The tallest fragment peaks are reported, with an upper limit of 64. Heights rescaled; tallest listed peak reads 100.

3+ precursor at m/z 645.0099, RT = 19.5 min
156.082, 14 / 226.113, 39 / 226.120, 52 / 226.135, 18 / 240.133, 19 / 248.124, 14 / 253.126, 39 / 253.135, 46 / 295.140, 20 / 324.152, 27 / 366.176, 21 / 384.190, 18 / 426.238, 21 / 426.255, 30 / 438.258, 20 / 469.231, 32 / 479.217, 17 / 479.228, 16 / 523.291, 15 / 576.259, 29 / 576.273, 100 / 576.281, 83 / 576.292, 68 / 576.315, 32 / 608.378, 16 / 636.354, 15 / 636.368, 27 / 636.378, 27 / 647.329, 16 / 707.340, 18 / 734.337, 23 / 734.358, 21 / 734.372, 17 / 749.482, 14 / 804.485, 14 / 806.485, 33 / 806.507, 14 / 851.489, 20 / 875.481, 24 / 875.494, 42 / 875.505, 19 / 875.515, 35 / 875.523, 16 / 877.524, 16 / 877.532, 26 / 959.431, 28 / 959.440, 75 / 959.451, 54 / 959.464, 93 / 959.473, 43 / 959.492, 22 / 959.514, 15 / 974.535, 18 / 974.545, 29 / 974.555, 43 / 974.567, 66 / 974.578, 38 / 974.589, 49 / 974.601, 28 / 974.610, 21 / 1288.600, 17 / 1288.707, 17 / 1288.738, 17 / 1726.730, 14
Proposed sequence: LPQPSIPAAVPQSAPPEPH (90%)
Modified residues: none
Intensity explained: 25%
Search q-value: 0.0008
Source protein: Serine/threonine-protein kinase WNK1 (WNK1, Q9H4A3)
Position in protein: 102-120
Organism: Homo sapiens
Precursor neutral mass: 1932.008 Da
Residues whose order the peaks leave open: L1-S5, P7-A9, P11-Q12, S13-A14, P16-E17, P18-H19
Assignments:
- 240.133: internal PAA
- 253.126: y2+
- 384.190: internal PQSA
- 426.238: internal QPSI
- 479.228: y4+
- 523.291: b5+
- 576.281: y5+
- 608.378: a6+
- 636.368: b6+
- 734.337: y7+
- 875.494: b9+
- 959.464: y9+
- 974.567: b10+

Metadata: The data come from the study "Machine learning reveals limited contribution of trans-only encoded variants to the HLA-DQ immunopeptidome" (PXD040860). The sample comes from Homo sapiens. Conditions of this sample: run type: fraction series; strain: IHW09090; material: HLA-homozygous B lymphoblastoid cells; medium: RPMI with 15% fetal bovine serum and sodium pyruvate; extract: HLA-DQ-bound peptides (SPVL3 antibody affinity eluate); fraction: RP-HPLC fraction 20. The spectra come from peptides that were not subjected to protease digestion. Analysis was carried out on TripleTOF 5600.